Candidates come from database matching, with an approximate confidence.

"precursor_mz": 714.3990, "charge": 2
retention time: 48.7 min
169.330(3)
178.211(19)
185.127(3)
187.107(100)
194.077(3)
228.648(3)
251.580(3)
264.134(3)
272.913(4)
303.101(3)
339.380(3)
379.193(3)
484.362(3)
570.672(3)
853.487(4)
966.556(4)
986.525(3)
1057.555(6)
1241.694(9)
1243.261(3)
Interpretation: LAAGSKPIDLFGAPA
Confidence: 0.90
Elemental formula: C66H106N16O19; Calculated monoisotopic mass: 1426.7820 Da; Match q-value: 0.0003; Protein match: Large ribosomal subunit protein uL23 (rplW, A0QSD3); Order taken from the database: L1-A2, A3-L10, F11-A13, P14-A15
Assigned peaks: {"187.107": "y_2", "1241.694": "b_13", "966.556": "b_10", "185.127": "b_2"}

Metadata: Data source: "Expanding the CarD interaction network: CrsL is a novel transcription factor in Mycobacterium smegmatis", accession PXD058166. Taxon: Mycolicibacterium smegmatis. Recorded for this sample: material: cells; genotype: ApeB-FLAG; treatment: anhydrotetracycline induction; dose: 10 ng/mL anhydrotetracycline; time: exponential phase (6 h); medium: Middlebrook 7H9 with 0.2% glycerol and 0.05% Tween 80; extract: anti-FLAG immunoprecipitation eluate. Proteins were cut into peptides with trypsin. The spectra come from Orbitrap Fusion Lumos, and fragmentation was by HCD.